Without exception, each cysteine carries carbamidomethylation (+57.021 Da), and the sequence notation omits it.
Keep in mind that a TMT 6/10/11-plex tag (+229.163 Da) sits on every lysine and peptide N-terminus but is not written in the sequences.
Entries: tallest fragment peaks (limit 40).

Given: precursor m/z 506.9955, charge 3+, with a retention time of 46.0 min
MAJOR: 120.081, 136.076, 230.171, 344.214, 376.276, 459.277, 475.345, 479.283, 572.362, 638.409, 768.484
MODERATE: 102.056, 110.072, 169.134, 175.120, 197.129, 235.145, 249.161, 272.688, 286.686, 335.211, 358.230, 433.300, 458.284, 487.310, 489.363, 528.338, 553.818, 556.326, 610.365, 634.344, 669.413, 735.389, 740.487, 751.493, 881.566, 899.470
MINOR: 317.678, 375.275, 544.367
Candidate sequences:
1. QTLPVIYVK | 0.99
Modified residues: only the fixed ones | Error: +3.9 ppm | Matched intensity: 69% | Bond coverage: 8 of 8 | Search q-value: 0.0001 | Protein match: Glycogen synthase kinase-3 beta (Gsk3b, P18266) | Position in protein: 151-159 | Organism: Rattus norvegicus | Neutral mass: 1517.965 Da | Order not fixed by the main ion series: none
Assignments: 376.276 is y1; 475.345 is y2; 638.409 is y3; 751.493 is y4; 358.230 is b1; 459.277 is b2; 572.362 is b3; 669.413 is b4; 768.484 is b5; 881.566 is b6; 544.367 is a3; 740.487 is a5; 169.134 is int(PV-CO); 197.129 is int(PV); 136.076 is immonium Y; 230.171 is cleaved tag

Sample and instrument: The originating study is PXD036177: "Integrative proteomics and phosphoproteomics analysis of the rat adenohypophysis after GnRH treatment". Sample source (organism): Rattus norvegicus. Recorded for this sample: material: adenohypophysis; multiplexed conditions: negative control and GnRH (gonadorelin) treated. Proteolytic enzyme: trypsin. Fragmentation: HCD; instrument: Q Exactive HF.